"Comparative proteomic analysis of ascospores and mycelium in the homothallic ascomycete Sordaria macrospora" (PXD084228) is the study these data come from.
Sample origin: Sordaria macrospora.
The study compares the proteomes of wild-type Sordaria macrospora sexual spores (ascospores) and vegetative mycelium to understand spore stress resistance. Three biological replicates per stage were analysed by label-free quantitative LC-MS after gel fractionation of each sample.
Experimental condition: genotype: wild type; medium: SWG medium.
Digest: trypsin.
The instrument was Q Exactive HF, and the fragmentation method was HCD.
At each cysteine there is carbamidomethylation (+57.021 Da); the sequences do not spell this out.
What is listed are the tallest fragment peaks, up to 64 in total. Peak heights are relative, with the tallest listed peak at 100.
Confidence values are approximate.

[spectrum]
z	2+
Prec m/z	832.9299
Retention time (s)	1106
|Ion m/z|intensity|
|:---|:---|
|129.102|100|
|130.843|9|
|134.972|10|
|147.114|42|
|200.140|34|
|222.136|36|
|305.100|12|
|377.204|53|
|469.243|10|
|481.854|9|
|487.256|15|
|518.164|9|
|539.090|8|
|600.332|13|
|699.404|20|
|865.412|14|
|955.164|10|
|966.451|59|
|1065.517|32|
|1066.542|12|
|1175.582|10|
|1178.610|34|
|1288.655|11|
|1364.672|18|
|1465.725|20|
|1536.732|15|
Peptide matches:
#1 KATGEIVTCNTITEK 99%
Modified residues: only the fixed ones
Molecular formula: C69H121N19O26S
Theoretical neutral mass: 1663.8451 Da
Protein match: 60S ribosomal protein L20 (SMACR_04642, A0A8S8ZD50)
Protein positions: 27-41
Observed mass: 1663.845 Da
Order not shown by the fragments: G4-E5, C9-T11, T13-E14
Peak annotations:
- 129.102: y1-H2O
- 147.114: y1
- 200.140: b2
- 377.204: y3
- 469.243: b5-H2O
- 487.256: b5
- 600.332: b6
- 699.404: b7
- 865.412: y7
- 966.451: y8
- 1065.517: y9
- 1175.582: b11
- 1178.610: y10
- 1288.655: b12
- 1364.672: y12
- 1465.725: y13
- 1536.732: y14